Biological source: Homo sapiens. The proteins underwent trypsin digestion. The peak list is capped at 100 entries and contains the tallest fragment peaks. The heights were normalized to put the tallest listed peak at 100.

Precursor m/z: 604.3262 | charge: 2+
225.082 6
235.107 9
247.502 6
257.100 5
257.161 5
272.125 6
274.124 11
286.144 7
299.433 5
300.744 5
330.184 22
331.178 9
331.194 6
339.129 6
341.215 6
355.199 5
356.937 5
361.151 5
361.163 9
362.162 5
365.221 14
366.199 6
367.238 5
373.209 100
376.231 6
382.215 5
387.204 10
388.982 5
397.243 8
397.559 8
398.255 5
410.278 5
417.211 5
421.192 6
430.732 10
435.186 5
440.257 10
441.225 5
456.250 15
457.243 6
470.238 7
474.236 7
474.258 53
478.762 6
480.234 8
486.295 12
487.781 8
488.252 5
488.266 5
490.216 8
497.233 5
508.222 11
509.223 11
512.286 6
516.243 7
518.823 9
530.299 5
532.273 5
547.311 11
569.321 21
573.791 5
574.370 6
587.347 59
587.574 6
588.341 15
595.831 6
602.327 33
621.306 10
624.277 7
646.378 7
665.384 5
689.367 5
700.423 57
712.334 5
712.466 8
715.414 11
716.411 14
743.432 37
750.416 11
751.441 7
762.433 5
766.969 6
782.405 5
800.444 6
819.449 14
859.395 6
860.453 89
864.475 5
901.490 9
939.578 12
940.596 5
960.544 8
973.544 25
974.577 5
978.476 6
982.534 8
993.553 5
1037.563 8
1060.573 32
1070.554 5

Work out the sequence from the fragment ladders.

The precursor ion at m/z 604.3262 carries charge 2+, so its neutral mass is 1206.638 Da.

y ladder (C-terminus first), start = water + proton (19.018):
y(n) 373.209: +354.191 = a gap, left open
y(n) 474.258: +101.049 = T
y(n) 587.347: +113.089 = L/I
y(n) 700.423: +113.076 = L/I
y(n) 860.453: +160.030 = C(+57.02)
y(n) 973.544: +113.091 = L/I
y(n) 1060.573: +87.029 = S
What is left from the last y ion to MH+: 147.07 = F

b series, N-terminal residue first, counted from a proton (1.007):
b2 235.107: +234.100 = tentatively A + Y, or F + S, or H + P, order unknown
b4 508.222: +273.115 = tentatively C(+57.02) + L/I, or S + W, order unknown
b5 621.306: +113.084 = L/I

These singly charged ions give only part of the sequence: FSLC[Carbamidomethyl]LLT[gap 354.191]. Any L could be I.

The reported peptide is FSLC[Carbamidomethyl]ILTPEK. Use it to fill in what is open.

The gap of 354.191 is PEK, calculated 354.190.
Peptide mass: 1206.632 Da (calculated).

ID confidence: 0.99
Interpreted peaks: {"y3": 373.21, "y7": 860.45, "y5": 587.35, "y6": 700.42, "y4": 474.26, "y9": 1060.57, "y8": 973.54, "b3-H2O": 330.18, "y5-H2O": 569.32, "y4-H2O": 456.25, "b4": 508.22, "int. LC[Carbamidomethyl]": 274.12, "y7²⁺": 430.73, "int. LC[Carbamidomethyl]I": 387.20, "b5": 621.31, "b2": 235.11, "b4-H2O": 490.22, "int. SLC[Carbamidomethyl]I": 474.24, "y8-NH3²⁺": 478.76, "y3-H2O": 355.20, "int. C[Carbamidomethyl]ILT": 488.25}